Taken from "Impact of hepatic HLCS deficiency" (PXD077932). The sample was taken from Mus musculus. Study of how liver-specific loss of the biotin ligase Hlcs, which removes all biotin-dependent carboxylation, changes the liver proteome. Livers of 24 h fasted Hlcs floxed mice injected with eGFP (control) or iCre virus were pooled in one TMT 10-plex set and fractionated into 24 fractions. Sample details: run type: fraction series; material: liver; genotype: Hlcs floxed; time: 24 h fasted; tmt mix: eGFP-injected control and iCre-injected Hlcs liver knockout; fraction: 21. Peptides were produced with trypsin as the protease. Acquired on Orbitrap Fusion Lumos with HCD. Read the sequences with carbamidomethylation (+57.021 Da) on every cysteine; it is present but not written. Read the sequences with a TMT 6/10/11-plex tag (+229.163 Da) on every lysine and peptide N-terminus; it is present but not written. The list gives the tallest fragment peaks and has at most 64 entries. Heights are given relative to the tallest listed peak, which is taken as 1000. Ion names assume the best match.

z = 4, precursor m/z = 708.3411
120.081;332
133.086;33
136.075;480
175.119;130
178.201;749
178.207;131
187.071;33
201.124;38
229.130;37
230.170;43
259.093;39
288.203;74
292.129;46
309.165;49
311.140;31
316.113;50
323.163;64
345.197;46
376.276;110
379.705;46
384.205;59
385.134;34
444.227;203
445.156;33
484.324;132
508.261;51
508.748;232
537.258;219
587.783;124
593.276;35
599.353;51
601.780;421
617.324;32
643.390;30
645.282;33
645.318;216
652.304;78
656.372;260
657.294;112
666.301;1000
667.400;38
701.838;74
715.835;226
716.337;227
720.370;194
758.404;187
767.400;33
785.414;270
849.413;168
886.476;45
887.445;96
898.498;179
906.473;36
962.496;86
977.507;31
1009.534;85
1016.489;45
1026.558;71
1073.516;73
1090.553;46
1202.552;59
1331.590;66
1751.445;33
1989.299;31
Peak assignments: b9^2 at 666.301; imm. Y at 136.075; b8^2 at 601.780; imm. F at 120.081; y7-64 at 785.414; y6-64 at 656.372; b6^2 at 508.748; b10^2+i at 716.337; b10^2 at 715.835; b7^2 at 537.258; b3 at 645.318; b5^2 at 444.227; y6 at 720.370; b4 at 758.404; y8-64 at 898.498; y7 at 849.413; y4-64 at 484.324; y1 at 175.119; b9-18^2 at 657.294; b5 at 887.445; y8 at 962.496; y2 at 288.203; b7 at 1073.516; y9-64 at 1026.558; b9 at 1331.590; b3^2 at 323.163; b8 at 1202.552; b2 at 508.261; y5-64 at 599.353; internal EEG at 316.113; b1 at 345.197; internal YQ at 292.129; b4^2 at 379.705; y9 at 1090.553; b6 at 1016.489; intact tag at 230.170; internal EE at 259.093; internal EG at 187.071; internal EEGE at 445.156; a3 at 617.324; internal FY at 311.140
ID: DYHIEEGEEVFYQLEGDM[+15.9949]ILR
Posterior probability: 99%
Not ruled out: none
Order not fixed by the main ion series: F11-Y12, G16-I19